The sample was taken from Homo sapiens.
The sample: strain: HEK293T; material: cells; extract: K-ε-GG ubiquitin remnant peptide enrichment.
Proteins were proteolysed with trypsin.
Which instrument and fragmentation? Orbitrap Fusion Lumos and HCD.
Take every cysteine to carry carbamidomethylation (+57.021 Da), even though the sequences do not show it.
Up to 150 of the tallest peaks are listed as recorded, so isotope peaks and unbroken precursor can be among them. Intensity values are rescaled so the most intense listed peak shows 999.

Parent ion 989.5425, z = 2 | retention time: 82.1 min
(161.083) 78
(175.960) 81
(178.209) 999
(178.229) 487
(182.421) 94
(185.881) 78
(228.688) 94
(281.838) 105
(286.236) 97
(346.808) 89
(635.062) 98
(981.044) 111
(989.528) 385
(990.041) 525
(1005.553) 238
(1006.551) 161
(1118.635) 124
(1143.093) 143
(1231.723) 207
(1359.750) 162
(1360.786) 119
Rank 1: YPASTVQILGAEK[+114.0429]ALFR 90%
Chemical formula: C90H144N24O26; Calculated mass: 1977.0684 Da; Error: +1.1 ppm; Bonds covered: 4 of 16; From protein: Nucleolar protein 56 (NOP56, O00567); Position in protein: 321-337; Organism: Homo sapiens; Neutral mass: 1977.070 Da; Order not fixed by the main ion series: Y1-V6, G10-R17
Peak labels:
- 981.044: precursor-NH3^2+
- 1005.553: y8
- 1006.551: y8 isotope
- 1118.635: y9
- 1231.723: y10
- 1359.750: y11